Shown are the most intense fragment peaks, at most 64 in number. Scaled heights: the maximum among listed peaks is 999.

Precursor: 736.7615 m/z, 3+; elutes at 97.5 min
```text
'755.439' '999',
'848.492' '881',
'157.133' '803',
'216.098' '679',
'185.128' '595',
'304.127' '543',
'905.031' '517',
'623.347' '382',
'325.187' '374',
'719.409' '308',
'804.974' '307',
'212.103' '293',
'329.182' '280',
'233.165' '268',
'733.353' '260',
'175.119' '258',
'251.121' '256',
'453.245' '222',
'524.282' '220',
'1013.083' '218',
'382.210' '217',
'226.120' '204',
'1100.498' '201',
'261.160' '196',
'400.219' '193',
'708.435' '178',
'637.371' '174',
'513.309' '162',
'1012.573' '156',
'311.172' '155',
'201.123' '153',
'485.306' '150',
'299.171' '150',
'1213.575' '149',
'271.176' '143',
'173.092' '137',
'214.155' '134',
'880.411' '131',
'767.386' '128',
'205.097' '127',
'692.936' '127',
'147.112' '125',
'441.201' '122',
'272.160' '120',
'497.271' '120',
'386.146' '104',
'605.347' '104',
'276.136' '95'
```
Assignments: a(2) at 157.13 | y(1) at 175.12 | b(2) at 185.13 | internal LS at 201.12 | internal SQ at 216.10 | y(2)-NH3 at 271.18 | b(3) at 272.16 | internal LGQ at 299.17 | internal LSQ-H2O at 311.17 | internal LSQ at 329.18 | b(4)-H2O at 382.21 | b(4) at 400.22 | y(13)²⁺ at 755.44 | y(14)²⁺ at 804.97 | y(15)²⁺ at 848.49 | y(16)²⁺ at 905.03 | y(18)²⁺ at 1012.57 | y(18)²⁺+i at 1013.08
Sequences that fit:
1) ALSQLSVPLGQLREEVLSLR, 90%
Modifications: none; Molecular formula: C97H170N28O30; Backbone bonds with an ion: 7 of 19; Organism: Bos taurus; Neutral mass: 2207.263 Da; Residues the ladder does not order: A1-L2, P8-L19

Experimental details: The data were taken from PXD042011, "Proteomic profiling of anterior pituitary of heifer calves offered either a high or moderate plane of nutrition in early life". Sampled organism(s): Bos taurus. Conditions of this sample: material: anterior pituitary; treatment: high plane of nutrition; time: 21 weeks of age. The proteins underwent trypsin digestion. Note that the data were acquired on Q Exactive HF with HCD fragmentation.